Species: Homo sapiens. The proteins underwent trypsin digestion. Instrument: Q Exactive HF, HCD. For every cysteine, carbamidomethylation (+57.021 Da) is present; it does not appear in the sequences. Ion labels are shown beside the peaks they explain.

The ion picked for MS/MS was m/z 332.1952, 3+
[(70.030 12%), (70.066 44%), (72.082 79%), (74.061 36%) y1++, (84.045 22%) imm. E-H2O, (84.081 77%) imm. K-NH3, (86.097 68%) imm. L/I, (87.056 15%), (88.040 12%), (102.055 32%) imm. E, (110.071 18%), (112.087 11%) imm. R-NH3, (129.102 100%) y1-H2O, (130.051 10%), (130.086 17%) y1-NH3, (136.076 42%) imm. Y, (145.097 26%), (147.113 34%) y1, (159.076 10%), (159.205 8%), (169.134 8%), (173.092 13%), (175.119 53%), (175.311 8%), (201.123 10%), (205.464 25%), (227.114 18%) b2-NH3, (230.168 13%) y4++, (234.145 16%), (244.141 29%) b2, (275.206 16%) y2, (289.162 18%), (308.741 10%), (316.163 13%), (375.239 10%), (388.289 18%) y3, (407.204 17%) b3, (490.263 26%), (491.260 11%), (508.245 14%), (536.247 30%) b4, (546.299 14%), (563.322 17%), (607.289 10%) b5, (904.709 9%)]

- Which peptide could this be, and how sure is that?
  SRYEALKK
Match confidence: 99%